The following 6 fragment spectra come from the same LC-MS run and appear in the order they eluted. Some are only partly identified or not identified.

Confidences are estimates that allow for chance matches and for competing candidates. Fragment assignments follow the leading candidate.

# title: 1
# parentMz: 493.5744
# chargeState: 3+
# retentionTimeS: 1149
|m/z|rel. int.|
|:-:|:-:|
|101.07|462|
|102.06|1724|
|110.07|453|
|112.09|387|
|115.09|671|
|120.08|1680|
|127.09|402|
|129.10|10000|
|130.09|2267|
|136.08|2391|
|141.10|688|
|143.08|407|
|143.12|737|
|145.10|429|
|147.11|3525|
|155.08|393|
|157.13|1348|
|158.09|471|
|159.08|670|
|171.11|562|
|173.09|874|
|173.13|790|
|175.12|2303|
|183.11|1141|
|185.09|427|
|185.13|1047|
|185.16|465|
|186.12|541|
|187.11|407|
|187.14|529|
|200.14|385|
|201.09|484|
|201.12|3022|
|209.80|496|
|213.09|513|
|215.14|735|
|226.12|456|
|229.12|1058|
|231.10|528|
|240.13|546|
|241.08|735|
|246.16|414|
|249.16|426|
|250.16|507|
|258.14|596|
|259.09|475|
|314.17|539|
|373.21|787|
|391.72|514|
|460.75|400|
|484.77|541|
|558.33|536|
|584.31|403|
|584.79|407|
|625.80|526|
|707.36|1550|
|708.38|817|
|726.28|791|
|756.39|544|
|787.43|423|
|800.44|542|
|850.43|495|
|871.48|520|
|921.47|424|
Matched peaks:
- 147.11: y1 +K
- 850.43: y7
- 921.47: y8 +A
- 625.80: y11++ +EEA
- 229.12: b2 +VE
- 129.10: y1-H2O
- 130.09: y1-NH3
- 201.12: a2
- 102.06: imm E
Match: VEEEAAQ(deam)KN(deam)M(ox)ALK (low, 60%)

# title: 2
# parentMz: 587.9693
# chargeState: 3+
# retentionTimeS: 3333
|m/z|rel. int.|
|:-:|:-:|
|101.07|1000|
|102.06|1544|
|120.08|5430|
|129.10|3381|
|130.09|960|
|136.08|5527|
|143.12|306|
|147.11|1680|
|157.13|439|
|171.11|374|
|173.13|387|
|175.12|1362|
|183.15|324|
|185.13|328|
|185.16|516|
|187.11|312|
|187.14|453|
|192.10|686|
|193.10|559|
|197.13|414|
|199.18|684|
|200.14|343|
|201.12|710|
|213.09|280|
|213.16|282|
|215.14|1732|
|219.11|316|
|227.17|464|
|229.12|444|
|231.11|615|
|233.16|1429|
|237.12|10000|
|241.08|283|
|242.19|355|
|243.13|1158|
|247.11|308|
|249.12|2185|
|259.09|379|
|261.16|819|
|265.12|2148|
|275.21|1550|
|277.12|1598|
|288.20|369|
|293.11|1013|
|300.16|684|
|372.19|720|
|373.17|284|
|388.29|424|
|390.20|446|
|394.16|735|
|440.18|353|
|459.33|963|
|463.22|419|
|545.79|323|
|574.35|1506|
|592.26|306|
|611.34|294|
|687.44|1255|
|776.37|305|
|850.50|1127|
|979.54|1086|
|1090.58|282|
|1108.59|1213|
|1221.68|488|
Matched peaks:
- 147.11: y1 +K
- 275.21: y2 +K
- 388.29: y3 +I
- 459.33: y4 +A
- 574.35: y5 +D
- 687.44: y6 +L
- 850.50: y7 +Y
- 979.54: y8 +E
- 1108.59: y9 +Q(deam)
- 1221.68: y10 +L
- 611.34: y10++
- 265.12: b2 +TY
- 394.16: b3 +Q(deam)
- 129.10: y1-H2O
- 130.09: y1-NH3
- 1090.58: y9-H2O
- 545.79: y9-H2O++
- 247.11: b2-H2O
- 237.12: a2
- 157.13: int(AI-CO)
- 185.13: int(AI)
- 201.12: int(LD-CO)
- 215.14: int(LQ(deam)-CO)
- 229.12: int(LD)
- 233.16: int(FL-CO)
- 241.08: int(Q(deam)E-H2O)
- 242.19: int(IK)
- 243.13: int(LQ(deam))
- 249.12: int(Q(deam)F-CO)
- 259.09: int(Q(deam)E)
- 261.16: int(FL)
- 277.12: int(Q(deam)F)
- 293.11: int(YQ(deam))
- 300.16: int(LDA)
- 390.20: int(Q(deam)FL)
- 440.18: int(YQ(deam)F)
- 463.22: int(YLDA)
- 102.06: imm E
- 120.08: imm F
- 136.08: imm Y
Match: TYQ(deam)FLQ(deam)EYLDAIKK (very high, 98%)
Chemical formula: C83H124N16O26

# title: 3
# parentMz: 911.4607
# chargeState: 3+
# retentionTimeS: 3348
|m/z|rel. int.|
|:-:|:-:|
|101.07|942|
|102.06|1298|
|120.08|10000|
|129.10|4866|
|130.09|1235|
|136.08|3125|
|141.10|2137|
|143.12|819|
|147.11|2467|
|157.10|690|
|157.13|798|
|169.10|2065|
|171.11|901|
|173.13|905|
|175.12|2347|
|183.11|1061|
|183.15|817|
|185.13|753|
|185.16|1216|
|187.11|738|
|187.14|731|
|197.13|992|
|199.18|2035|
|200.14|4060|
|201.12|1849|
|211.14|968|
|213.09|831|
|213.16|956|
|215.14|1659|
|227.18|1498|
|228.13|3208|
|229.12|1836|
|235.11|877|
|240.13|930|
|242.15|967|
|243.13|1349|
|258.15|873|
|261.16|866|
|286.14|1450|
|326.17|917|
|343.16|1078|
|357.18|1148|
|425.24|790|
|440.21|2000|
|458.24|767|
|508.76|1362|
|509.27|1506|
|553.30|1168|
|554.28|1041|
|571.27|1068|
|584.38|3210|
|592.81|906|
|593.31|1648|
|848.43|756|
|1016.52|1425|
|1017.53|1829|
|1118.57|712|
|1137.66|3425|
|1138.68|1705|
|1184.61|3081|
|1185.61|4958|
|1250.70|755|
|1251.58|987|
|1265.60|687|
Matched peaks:
- 147.11: y1 +K
- 201.12: b2 +IS
- 258.15: b3 +G
- 571.27: b6 +SPE
- 1184.61: b11
- 592.81: b11++
- 129.10: y1-H2O
- 130.09: y1-NH3
- 183.11: b2-H2O
- 240.13: b3-H2O
- 173.13: a2
- 102.06: imm E
- 120.08: imm F
- 593.31: b11++ isotope
- 1185.61: b11 isotope
Match: ISGSPEIKVSWFRNDSELHESWK at M+1 (low, 55%)

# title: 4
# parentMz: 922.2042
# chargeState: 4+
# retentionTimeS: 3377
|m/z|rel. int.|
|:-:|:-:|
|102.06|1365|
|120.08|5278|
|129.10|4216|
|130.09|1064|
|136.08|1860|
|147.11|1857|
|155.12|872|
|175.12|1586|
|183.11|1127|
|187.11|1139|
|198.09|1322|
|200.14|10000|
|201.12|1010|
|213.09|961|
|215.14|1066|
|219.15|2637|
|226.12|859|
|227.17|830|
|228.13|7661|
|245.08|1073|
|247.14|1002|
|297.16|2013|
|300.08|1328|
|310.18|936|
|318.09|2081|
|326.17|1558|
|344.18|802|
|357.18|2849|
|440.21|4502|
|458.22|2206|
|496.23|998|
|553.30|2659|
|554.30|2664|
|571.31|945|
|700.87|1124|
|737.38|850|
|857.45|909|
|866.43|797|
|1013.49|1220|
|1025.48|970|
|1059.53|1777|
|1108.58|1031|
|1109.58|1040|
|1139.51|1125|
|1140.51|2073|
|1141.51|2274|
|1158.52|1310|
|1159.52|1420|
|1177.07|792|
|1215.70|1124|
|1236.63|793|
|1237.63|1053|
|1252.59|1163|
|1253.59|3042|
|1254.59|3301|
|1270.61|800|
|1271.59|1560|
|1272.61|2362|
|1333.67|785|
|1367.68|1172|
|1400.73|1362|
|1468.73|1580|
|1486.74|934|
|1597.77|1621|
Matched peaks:
- 147.11: y1 +K
- 310.18: y2 +Y
- 496.23: y4 +GE
- 737.38: y6 +QL
- 866.43: y7 +E
- 1013.49: y8 +F
- 1177.07: y19++
- 247.14: b2 +VF
- 1333.67: b11
- 129.10: y1-H2O
- 130.09: y1-NH3
- 1108.58: y9-H2O
- 1237.63: y10-H2O
- 1271.59: b21-H2O++
- 219.15: a2
- 357.18: int(QN(deam)L)
- 102.06: imm E
- 120.08: imm F
- 136.08: imm Y
- 1109.58: y9-H2O isotope
Match: VFDEFKPLVEEPQN(deam)LIKQN(deam)C(cam)ELFEQLGEYK (very low, 20%); VFDEFKPLVEEPQN(deam)LIKQ(deam)NC(cam)ELFEQLGEYK (very low, 15%); VFDEFKPLVEEPQNLIKQ(deam)N(deam)C(cam)ELFEQLGEYK (very low, 15%); VFDEFKPLVEEPQ(deam)NLIKQN(deam)C(cam)ELFEQLGEYK (very low, 10%)

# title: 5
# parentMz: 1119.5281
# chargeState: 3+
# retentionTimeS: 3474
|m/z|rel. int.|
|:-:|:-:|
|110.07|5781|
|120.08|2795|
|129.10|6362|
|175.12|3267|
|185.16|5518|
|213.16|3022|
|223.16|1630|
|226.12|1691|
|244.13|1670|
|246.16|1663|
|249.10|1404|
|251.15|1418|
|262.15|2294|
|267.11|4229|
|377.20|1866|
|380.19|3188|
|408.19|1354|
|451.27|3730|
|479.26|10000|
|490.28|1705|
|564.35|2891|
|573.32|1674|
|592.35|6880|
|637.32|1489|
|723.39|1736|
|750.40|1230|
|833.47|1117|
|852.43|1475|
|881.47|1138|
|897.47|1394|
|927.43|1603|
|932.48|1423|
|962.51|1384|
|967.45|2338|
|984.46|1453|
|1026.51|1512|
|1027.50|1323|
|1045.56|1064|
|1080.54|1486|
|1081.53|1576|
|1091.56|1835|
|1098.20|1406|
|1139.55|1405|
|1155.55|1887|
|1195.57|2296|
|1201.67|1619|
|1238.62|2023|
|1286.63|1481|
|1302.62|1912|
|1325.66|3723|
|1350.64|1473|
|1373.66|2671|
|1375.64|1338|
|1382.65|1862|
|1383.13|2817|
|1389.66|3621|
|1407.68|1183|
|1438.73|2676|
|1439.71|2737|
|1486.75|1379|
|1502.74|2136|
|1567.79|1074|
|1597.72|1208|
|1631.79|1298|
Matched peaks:
- 175.12: y1 +R
- 246.16: y2 +A
- 377.20: y3 +M
- 490.28: y4 +L
- 637.32: y5 +M(ox)
- 750.40: y6 +I
- 897.47: y7 +F
- 1026.51: y8 +E
- 1155.55: y9 +E
- 1302.62: y10 +F
- 1389.66: y11 +S
- 1502.74: y12 +L
- 1631.79: y13 +Q(deam)
- 1383.13: y23++
- 213.16: b2 +VI
- 479.26: b4 +EH
- 592.35: b5 +I
- 723.39: b6 +M
- 852.43: b7 +E
- 967.45: b8 +D
- 1080.54: b9 +L
- 1195.57: b10 +D
- 1597.72: b14
- 984.46: b17++ +KQ(deam)L
- 833.47: y7-CH4SO
- 962.51: y8-CH4SO
- 1091.56: y9-CH4SO
- 1238.62: y10-CH4SO
- 1325.66: y11-CH4SO
- 1567.79: y13-CH4SO
- 185.16: a2
- 451.27: a4
- 564.35: a5
- 1098.20: prec-CH4SO+++
- 223.16: int(HI-CO)
- 244.13: int(DK)
- 249.10: int(EH-H2O)
- 251.15: int(HI)
- 267.11: int(EH)
- 380.19: int(IEH)
- 110.07: imm H
- 120.08: imm F
- 1081.53: b9 isotope
Match: VIEHIMEDLDTN(deam)ADKQ(deam)LSFEEFIM(ox)LMAR (low, 60%); VIEHIMEDLDTN(deam)ADKQLSFEEFIM(ox)LMAR at M+1 (very low, 20%); VIEHIMEDLDTNADKQ(deam)LSFEEFIM(ox)LMAR at M+1 (very low, 10%)

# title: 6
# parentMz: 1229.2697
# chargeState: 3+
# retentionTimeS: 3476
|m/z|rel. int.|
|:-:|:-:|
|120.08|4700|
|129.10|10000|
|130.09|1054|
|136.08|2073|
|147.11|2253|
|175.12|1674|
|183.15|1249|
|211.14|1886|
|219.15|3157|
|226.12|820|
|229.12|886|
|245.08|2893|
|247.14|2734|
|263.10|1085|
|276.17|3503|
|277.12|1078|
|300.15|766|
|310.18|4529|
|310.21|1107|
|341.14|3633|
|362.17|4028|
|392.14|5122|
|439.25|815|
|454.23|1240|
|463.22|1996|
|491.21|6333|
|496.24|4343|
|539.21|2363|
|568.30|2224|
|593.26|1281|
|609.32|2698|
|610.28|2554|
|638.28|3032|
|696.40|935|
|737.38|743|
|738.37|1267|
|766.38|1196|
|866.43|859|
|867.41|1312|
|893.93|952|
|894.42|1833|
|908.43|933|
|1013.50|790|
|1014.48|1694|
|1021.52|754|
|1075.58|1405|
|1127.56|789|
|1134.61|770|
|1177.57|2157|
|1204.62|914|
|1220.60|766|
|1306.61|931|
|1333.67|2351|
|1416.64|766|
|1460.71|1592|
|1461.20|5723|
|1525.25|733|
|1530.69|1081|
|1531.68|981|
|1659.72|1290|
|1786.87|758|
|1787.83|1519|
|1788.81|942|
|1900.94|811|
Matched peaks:
- 147.11: y1 +K
- 310.18: y2 +Y
- 496.24: y4 +GE
- 609.32: y5 +L
- 738.37: y6 +Q(deam)
- 867.41: y7 +E
- 1014.48: y8 +F
- 1127.56: y9 +L
- 1416.64: y11 +C(cam)E
- 1530.69: y12 +N
- 1659.72: y13 +Q(deam)
- 1787.83: y14 +K
- 894.42: y14++
- 1900.94: y15 +I
- 1460.71: y24++
- 247.14: b2 +VF
- 362.17: b3 +D
- 491.21: b4 +E
- 638.28: b5 +F
- 766.38: b6 +K
- 1075.58: b9 +PLV
- 1204.62: b10 +E
- 1333.67: b11 +E
- 129.10: y1-H2O
- 130.09: y1-NH3
- 219.15: a2
- 463.22: a4
- 610.28: a5
- 183.15: int(PL-CO)
- 211.14: int(PL)
- 226.12: int(PQ)
- 229.12: int(VE)
- 245.08: int(DE)
- 263.10: int(FD)
- 276.17: int(FK)
- 277.12: int(EF)
- 300.15: int(Q(deam)LG)
- 310.21: int(PLV)
- 392.14: int(FDE)
- 439.25: int(PLVE)
- 539.21: int(FDEF)
- 568.30: int(PLVEE)
- 120.08: imm F
- 136.08: imm Y
Match: VFDEFKPLVEEPQNLIKQ(deam)NC(cam)ELFEQ(deam)LGEYK (low, 50%); VFDEFKPLVEEPQNLIKQN(deam)C(cam)ELFEQ(deam)LGEYK (low, 50%)

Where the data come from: The analysed material came from Homo sapiens. Palaeoproteomic analysis of archaeological human dental calculus from a long-used mountain cemetery, spanning about 3000 BCE to 1400 CE. It traces dairy consumption, including the milk species, over time alongside isotope evidence for millet consumption. Each run is calculus from one individual, with one individual injected twice. Proteins were digested with trypsin. The measurements were made on Q Exactive HF.